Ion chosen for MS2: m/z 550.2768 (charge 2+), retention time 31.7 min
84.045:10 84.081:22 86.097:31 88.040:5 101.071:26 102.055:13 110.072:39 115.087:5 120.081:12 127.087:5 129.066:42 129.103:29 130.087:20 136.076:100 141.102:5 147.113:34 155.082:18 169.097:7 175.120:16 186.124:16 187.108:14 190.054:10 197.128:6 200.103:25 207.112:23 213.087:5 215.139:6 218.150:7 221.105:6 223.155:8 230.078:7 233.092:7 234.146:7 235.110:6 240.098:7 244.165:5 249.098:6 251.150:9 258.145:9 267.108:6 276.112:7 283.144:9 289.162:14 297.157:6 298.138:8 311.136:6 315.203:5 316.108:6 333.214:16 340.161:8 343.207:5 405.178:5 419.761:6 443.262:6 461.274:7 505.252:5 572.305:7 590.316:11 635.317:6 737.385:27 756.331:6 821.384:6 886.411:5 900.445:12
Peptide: GAAYFEQK[Carboxymethyl]K
Match confidence: likely, 75%
Could also be: anything else (unlikely, 25%)
Peak assignments:
84.045: immonium E-H2O
84.081: immonium K-NH3
101.071: a2
102.055: immonium E
120.081: immonium F
129.066: b2
129.103: y1-H2O
130.087: y1-NH3
136.076: immonium Y
147.113: y1
200.103: b3
207.112: int AY-CO
235.110: int AY
315.203: y2-H2O
333.214: y2
405.178: int FEQ
443.262: y3-H2O
461.274: y3
572.305: y4-H2O
590.316: y4
737.385: y5
900.445: y6

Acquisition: Species listed for the study: Caenorhabditis elegans and Homo sapiens. Cleavage enzyme: trypsin. Acquisition details: instrument Q Exactive HF, fragmentation HCD.